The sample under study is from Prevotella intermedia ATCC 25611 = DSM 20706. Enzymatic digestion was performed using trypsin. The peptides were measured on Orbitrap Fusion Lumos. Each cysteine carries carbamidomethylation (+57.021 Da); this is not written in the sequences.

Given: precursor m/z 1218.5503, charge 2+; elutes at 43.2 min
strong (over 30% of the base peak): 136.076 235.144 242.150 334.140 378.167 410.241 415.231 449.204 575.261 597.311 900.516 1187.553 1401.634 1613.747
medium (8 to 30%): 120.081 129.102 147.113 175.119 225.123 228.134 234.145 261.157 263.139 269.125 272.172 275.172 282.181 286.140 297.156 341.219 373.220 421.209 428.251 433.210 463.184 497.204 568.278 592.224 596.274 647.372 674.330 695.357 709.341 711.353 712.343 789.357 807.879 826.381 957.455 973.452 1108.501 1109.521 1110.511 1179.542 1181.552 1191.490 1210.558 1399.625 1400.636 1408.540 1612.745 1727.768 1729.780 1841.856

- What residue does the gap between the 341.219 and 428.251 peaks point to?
  The observed gap, 87.032, agrees with the residue mass of serine (S), 87.032.

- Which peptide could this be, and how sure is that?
  IQVSILDCVGCGNCADVCPGNK
How sure: 0.90

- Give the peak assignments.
  147.113: y1+
261.157: y2+
415.231: y4+
575.261: y5+
674.330: y6+
789.357: y7+
1191.490: y11+
1408.540: y13+
242.150: b2+
341.219: b3+
428.251: b4+
129.102: y1-H2O+
225.123: b2-NH3+
410.241: b4-H2O+
1399.625: b13-NH3+
269.125: int PGN
286.140: int ADV
1400.636: b13-NH3+ M+1
1401.634: b13-NH3+ M+2

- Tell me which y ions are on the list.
  y1, y2, y4, y5, y6, y7, y11 and y13.

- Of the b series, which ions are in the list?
  b2, b3 and b4.